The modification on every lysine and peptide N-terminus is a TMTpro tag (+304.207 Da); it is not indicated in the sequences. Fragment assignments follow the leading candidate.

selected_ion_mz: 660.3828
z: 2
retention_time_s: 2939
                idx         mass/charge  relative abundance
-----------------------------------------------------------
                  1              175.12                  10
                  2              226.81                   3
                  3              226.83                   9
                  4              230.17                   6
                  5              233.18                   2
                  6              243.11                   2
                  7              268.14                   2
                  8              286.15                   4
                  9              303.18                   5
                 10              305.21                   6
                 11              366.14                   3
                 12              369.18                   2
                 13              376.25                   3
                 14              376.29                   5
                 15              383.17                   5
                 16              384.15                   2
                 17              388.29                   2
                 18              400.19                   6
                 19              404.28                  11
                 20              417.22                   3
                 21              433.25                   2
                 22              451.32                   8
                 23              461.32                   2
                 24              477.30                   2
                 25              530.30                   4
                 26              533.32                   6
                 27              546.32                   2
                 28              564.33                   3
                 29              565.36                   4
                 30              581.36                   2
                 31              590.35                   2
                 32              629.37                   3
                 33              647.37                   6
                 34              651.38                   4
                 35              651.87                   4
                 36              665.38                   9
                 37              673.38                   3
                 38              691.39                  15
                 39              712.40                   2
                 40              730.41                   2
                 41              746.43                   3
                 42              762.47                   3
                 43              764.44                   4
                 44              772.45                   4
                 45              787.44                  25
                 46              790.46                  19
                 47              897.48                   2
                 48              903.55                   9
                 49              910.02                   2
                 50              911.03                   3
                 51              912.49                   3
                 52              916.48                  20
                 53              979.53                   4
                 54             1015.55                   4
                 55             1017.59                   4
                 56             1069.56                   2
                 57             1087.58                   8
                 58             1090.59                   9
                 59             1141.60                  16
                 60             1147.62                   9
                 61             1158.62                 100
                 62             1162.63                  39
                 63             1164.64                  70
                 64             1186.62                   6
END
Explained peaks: 175.12 [y1] | 303.18 [y2] | 417.22 [y3] | 530.30 [y4] | 629.37 [y5] | 730.41 [y6] | 787.44 [y7] | 916.48 [y8] | 404.28 [b1] | 533.32 [b2] | 590.35 [b3] | 691.39 [b4] | 790.46 [b5] | 903.55 [b6] | 1017.59 [b7] | 286.15 [y2-NH3] | 400.19 [y3-NH3] | 673.38 [b4-H2O] | 772.45 [b5-H2O] | 376.29 [a1] | 762.47 [a5] | 651.38 [prec-H2O²⁺] | 651.87 [prec-NH3²⁺] | 305.21 [intact tag]
Sequences that fit:
#1 VEGTVLNQR (0.99)
Monoisotopic mass: 1318.7530 Da; Bonds covered: 8 of 8; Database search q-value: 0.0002; Order not fixed by the main ion series: none

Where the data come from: The protease here was trypsin. MS used: Orbitrap Fusion Lumos.